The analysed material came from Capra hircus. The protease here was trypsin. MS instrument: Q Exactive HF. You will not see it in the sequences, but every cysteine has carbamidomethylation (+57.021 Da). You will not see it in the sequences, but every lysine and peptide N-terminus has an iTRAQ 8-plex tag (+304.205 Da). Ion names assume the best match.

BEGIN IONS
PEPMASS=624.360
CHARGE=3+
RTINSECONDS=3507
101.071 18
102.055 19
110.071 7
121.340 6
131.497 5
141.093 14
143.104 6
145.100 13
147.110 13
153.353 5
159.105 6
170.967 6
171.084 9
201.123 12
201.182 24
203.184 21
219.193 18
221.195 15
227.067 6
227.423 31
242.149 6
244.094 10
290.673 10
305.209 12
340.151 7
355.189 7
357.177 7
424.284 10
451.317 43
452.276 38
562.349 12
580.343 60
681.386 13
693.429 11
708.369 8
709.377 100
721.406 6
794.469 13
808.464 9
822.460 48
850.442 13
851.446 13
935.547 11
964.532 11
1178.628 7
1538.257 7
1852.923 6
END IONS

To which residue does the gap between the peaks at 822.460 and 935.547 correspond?
Delta = 113.087; match: leucine or isoleucine (L/I) (residue mass 113.084).

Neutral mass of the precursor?
1870.058 Da, where the mass equals 3 times (m/z − 1.00728).

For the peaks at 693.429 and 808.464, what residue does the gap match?
The distance between the peaks is 115.035, which fits the residue mass of aspartate (D), 115.027.

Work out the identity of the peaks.
imm Q (101.071); imm E (102.055); int(LQ) (242.149); intact tag (305.209); int(LQD) (357.177); a1 (424.284); y1 (451.317); b1 (452.276); y2-H2O (562.349); b2 (580.343); a3 (681.386); y3 (693.429); b3 (709.377); a4 (794.469); y4 (808.464); b4 (822.460); b5 (935.547); b7 (1178.628)

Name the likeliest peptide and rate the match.
FQELLQDLEK - 0.99

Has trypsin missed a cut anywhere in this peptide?
None were missed.

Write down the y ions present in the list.
y1, y3 and y4.

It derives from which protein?
Large ribosomal subunit protein mL64 (GADD45GIP1, A0A452F2F8), residues 175 to 184.